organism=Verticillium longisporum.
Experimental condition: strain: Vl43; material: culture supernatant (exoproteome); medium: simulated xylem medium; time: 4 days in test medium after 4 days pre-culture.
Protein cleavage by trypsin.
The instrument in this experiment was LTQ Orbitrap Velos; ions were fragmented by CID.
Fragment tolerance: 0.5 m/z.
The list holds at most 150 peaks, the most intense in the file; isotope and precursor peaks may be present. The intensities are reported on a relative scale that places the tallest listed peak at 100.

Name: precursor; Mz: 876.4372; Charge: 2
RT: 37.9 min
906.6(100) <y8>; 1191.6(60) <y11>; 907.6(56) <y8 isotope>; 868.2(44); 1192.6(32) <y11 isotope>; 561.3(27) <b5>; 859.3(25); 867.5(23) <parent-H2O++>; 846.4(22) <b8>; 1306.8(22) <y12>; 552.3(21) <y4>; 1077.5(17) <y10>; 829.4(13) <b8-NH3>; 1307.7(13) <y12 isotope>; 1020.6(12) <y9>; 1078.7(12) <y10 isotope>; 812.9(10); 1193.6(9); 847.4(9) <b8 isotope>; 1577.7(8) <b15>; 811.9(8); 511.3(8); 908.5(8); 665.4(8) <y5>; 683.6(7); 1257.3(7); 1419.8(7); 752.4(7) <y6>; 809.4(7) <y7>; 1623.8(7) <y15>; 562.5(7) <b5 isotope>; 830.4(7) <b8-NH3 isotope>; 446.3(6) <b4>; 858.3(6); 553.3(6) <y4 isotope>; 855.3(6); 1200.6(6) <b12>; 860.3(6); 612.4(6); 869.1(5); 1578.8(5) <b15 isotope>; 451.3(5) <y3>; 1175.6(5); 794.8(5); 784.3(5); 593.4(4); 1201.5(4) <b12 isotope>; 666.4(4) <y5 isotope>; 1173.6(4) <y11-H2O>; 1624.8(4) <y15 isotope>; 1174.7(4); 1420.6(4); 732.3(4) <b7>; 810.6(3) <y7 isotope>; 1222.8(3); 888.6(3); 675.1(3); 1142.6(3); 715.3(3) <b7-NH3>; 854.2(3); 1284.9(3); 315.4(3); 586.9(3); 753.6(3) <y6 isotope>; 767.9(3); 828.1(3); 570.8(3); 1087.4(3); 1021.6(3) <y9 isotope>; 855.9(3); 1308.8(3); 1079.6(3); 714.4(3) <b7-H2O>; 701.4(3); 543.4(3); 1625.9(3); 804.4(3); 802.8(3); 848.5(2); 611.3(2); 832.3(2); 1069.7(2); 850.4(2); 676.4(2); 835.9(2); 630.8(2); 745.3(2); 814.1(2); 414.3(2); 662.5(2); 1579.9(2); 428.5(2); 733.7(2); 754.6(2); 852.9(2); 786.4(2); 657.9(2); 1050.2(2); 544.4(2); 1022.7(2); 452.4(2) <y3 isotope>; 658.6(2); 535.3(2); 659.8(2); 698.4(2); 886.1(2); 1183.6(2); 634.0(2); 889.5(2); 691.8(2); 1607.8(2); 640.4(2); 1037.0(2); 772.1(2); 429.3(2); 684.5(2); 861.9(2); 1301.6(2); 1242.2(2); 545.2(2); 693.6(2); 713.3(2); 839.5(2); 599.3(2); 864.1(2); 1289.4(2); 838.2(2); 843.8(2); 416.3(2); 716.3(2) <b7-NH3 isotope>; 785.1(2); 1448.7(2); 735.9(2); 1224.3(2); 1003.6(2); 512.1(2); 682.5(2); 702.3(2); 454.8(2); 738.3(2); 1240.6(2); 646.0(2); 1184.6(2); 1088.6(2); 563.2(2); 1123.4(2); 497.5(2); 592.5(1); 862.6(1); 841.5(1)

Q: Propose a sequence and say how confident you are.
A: KGFIDNGNPGSITFER (confidence 99%)

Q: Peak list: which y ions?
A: y3, y4, y5, y6, y7, y8, y9, y10, y11, y12 and y15.

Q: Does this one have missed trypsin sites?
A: The missed-cleavage count is 1, with no cut after K1.

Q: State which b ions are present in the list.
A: b4, b5, b7, b8, b12 and b15.

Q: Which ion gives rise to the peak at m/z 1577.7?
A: At m/z 1577.7 the ion is b15, which denotes the first 15 residues (KGFIDNGNPGSITFE), charge 1+.